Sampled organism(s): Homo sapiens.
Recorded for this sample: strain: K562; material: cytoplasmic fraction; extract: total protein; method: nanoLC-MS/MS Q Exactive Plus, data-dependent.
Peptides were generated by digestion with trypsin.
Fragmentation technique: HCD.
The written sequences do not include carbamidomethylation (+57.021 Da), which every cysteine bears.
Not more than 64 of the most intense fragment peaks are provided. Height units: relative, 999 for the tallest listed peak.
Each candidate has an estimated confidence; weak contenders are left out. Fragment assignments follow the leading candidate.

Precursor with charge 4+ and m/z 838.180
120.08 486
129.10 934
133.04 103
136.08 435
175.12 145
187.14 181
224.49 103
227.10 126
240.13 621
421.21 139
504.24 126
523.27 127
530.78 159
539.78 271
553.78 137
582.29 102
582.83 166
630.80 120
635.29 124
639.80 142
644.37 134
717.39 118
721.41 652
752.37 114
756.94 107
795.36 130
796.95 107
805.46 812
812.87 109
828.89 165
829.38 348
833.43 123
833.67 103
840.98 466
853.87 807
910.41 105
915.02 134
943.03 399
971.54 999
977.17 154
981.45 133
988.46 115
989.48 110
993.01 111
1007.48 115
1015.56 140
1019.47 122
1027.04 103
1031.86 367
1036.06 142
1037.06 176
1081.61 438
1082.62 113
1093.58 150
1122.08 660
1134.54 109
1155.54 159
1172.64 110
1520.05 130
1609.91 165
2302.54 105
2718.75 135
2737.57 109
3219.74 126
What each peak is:
- imm(F), 120.08
- y1-18, 129.10
- imm(Y), 136.08
- y3^2, 187.14
- b2-18, 240.13
- b3, 421.21
- b9^2, 504.24
- b10^2, 553.78
- b11^2, 582.29
- b12-18^2, 630.80
- b12^2, 639.80
- y13^2, 756.94
- y14-17^2, 796.95
- y14^2, 805.46
- p-18^4, 833.43
- p-17^4, 833.67
- y15^2, 840.98
- b18-17^2, 910.41
- y17^2, 943.03
- y18^2, 971.54
- b9-18, 989.48
- b9, 1007.48
- y19^2, 1036.06
- y20^2, 1093.58
- y21^2, 1122.08
- y14, 1609.91
Peptide call: EKYGKDATNVGDEGGFAPNILENKEGLELLK selected as M+1 (confidence 90%)
Chemical formula: C147H234N38O51
Calculated monoisotopic mass: 3347.6885 Da
Intensity explained: 53%
Precursor neutral mass: 3348.691 Da (M+1 peak)